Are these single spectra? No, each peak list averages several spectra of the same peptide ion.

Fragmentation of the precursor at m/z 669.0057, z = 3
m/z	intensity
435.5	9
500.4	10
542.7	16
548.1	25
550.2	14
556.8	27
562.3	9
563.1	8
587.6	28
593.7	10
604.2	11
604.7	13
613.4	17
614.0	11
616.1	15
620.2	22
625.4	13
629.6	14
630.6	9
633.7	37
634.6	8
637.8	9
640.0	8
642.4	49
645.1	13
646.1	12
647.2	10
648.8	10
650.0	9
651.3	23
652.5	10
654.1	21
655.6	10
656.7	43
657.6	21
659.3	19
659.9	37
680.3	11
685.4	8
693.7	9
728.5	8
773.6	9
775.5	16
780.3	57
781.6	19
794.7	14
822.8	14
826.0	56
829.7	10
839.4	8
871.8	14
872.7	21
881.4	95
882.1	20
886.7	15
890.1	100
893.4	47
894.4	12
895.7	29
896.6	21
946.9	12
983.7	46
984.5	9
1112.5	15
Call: ILQTYQHDILDDDFIR
Estimated probability: 99%
Mods: none | Theoretical neutral mass: 2003.9953 Da | Intensity explained: 29% | Bond coverage: 7 of 15 | Protein's organism: Schizosaccharomyces pombe | Order not shown by the fragments: Y5-D8, D13-R16
Identified fragments:
ion	m/z
y4	550.2
y6	780.3
y7	893.4
y12++	775.5
y13++	826.0
y14++	890.1
b8++	500.4
b9	1112.5
b9++	556.8
b10++	613.4
b12++	728.5
y7 isotope	894.4

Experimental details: The sample was taken from Schizosaccharomyces pombe. Fragmentation technique: CID. Low-resolution MS/MS; allow 0.5 m/z on fragment masses.